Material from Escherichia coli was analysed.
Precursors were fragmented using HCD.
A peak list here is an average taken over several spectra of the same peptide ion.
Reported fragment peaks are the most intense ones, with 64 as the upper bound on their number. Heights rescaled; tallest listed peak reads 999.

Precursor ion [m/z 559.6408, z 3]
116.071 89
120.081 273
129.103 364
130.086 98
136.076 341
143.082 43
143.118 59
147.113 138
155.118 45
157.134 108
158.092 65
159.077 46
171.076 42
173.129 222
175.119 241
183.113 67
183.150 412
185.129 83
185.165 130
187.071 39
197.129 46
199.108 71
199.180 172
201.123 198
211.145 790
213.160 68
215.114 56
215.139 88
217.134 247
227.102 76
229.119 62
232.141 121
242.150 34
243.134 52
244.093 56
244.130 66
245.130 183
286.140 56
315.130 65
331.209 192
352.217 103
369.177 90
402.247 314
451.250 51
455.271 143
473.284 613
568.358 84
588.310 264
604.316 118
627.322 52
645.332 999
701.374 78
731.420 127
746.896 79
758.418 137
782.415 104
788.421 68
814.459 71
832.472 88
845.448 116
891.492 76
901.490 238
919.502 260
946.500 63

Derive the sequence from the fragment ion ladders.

The neutral mass calculated from the precursor m/z 559.6408 and charge 3+ is 1675.901 Da.

Stepping through the y ions from the C-terminus, beginning from water plus a proton (19.018):
y1 175.119: +156.101 = R
y2 232.141: +57.022 = G
y3 331.209: +99.068 = V
y4 402.247: +71.038 = A
y5 473.284: +71.037 = A
y6 588.310: +115.026 = D
y7 645.332: +57.022 = G
y8 758.418: +113.086 = L/I
y9 845.448: +87.030 = S
y10 946.500: +101.052 = T
Delta mass, final y ion to intact peptide (MH+): 730.41 = a stretch of undetermined residues

The b ions, taken from the N-terminus, build up from a proton (1.007):
b2 185.129: +184.122 = maybe A + L/I; order not shown
b4 455.271: +270.142 = maybe N + R; order not shown
b5 568.358: +113.087 = L/I
b6 731.420: +163.062 = Y
b7 832.472: +101.052 = T
b8 919.502: +87.030 = S

From these steps alone: [184.122][270.142]LYTSLGDAAVGR. Read L as L or I.

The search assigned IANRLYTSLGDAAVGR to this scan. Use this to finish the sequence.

- IA: calculated 184.121, observed 184.122
- NR: calculated 270.144, observed 270.142
Whole peptide: calculated 1675.901 Da, measured 1675.901.

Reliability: 99%
Fragment annotation:
  136.076 Imm-Y
  143.082 internal AA
  157.134 a(2)
  158.092 y(1)-NH3
  159.077 internal DA-CO
  173.129 internal SL-CO
  175.119 y(1)
  183.113 internal SL-H2O
  185.129 b(2)
  187.071 internal DA
  201.123 internal SL
  215.114 y(2)-NH3
  232.141 y(2)
  242.150 internal AAV
  244.093 internal GDA
  286.140 internal LGD
  315.130 internal GDAA
  331.209 y(3)
  402.247 y(4)
  451.250 b(8)-H2O^2
  455.271 b(4)
  473.284 y(5)
  568.358 b(5)
  588.310 y(6)
  627.322 y(7)-H2O
  645.332 y(7)
  731.420 b(6)
  746.896 y(14)^2
  758.418 y(8)
  782.415 y(15)^2
  814.459 b(7)-H2O
  832.472 b(7)
  845.448 y(9)
  901.490 b(8)-H2O
  919.502 b(8)
  946.500 y(10)